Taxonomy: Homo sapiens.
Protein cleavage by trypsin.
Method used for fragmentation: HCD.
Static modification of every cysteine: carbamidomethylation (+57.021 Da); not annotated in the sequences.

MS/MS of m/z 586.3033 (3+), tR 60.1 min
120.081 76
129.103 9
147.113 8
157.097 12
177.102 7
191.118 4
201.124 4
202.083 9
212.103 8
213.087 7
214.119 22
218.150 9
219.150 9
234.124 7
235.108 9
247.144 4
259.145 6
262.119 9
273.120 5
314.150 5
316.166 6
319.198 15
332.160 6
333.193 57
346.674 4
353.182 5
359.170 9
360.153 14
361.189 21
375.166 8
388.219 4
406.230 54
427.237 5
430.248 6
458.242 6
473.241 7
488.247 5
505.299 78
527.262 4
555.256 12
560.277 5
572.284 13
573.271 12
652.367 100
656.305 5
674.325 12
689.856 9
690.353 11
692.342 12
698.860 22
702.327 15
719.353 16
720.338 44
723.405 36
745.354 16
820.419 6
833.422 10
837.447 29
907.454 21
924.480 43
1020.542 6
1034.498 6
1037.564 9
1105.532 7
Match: VGGFPN(+0.98)FLSNAFVSTAK (99%)
Mods: deamidation on N6
Share of listed intensity explained: 85%
Bonds covered: 15 of 16
Protein: Tudor-interacting repair regulator protein (NUDT16L1, Q9BRJ7)
Residues: 154-170
Residues whose order the peaks leave open: V1-G2
Annotation: 120.081: immonium F; 129.103: a2; 147.113: y1; 157.097: b2; 201.124: y2-NH3; 202.083: int(SN); 213.087: int(PN(+0.98)); 214.119: b3; 218.150: y2; 219.150: int(FV-CO); 247.144: int(FV); 262.119: int(GGF); 273.120: int(SNA); 319.198: y3; 333.193: a4; 359.170: int(GGFP); 360.153: int(FPN(+0.98)); 361.189: b4; 388.219: y4-H2O; 406.230: y4; 430.248: a5; 458.242: b5; 473.241: int(PN(+0.98)FL); 505.299: y5; 555.256: b6-H2O; 560.277: int(PN(+0.98)FLS); 573.271: b6; 652.367: y6; 689.856: y13-H2O++; 690.353: y13-NH3++; 692.342: a7; 698.860: y13++; 702.327: b7-H2O; 720.338: b7; 723.405: y7; 820.419: y8-NH3; 833.422: b8; 837.447: y8; 907.454: y9-NH3; 924.480: y9; 1020.542: y10-NH3; 1034.498: b10; 1037.564: y10; 1105.532: b11